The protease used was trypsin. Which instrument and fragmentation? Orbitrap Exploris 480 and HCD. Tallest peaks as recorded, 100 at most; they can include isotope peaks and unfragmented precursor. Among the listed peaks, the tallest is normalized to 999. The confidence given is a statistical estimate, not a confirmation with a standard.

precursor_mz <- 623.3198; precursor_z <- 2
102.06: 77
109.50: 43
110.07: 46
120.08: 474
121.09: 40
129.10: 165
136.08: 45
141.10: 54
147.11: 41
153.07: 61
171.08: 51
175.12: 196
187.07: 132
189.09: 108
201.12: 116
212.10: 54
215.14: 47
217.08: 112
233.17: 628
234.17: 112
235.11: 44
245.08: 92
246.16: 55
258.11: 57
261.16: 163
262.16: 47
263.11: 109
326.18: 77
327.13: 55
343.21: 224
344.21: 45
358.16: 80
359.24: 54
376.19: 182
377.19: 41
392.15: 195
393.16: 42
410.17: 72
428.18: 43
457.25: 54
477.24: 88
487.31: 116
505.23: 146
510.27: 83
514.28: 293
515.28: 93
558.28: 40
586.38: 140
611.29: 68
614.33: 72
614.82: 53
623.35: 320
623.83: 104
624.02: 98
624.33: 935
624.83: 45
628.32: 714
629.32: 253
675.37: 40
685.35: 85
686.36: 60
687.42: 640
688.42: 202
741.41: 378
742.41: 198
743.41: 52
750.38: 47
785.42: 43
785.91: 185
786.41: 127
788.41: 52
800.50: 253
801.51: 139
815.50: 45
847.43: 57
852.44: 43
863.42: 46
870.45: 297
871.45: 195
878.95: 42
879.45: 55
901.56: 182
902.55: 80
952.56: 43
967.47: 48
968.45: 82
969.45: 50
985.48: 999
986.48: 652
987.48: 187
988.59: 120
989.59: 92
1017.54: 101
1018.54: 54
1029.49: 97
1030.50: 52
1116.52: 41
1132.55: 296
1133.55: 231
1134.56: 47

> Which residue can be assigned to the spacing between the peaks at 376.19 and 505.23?
Here the gap is 129.04, a match for glutamate (E) with its residue mass of 129.04.

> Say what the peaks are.
102.06 imm E
120.08 imm F
121.09 imm F isotope
175.12 y1+
212.10 NP internal
217.08 DE-CO internal
233.17 a2+
234.17 a2+ isotope
235.11 FD-CO internal
245.08 DE internal
246.16 y2+
261.16 b2+
262.16 b2+ isotope
263.11 FD internal
326.18 y3-NH3+
343.21 y3+
344.21 y3+ isotope
358.16 DEL internal
376.19 b3+
377.19 b3+ isotope
457.25 y4+
477.24 a4+
505.23 b4+
514.28 y5+
515.28 y5+ isotope
611.29 y6-NH3+
628.32 y6+
629.32 y6+ isotope
741.41 y7+
742.41 y7+ isotope
743.41 y7+ 2nd isotope
852.44 y8-H2O+
870.45 y8+
871.45 y8+ isotope
967.47 y9-H2O+
968.45 y9-NH3+
969.45 y9-NH3+ isotope
985.48 y9+
986.48 y9+ isotope
987.48 y9+ 2nd isotope
1132.55 y10+
1133.55 y10+ isotope

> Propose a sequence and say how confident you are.
IFDELNGNPAR
Assignment confidence: 99%
Likely also present: EGASTITVQLAR, 2+, precursor 623.35. Ions: b2+ 187.07, b3+ 258.11, y3+ 359.24, y6+ 687.42, y7+ 800.50, y9+ 988.59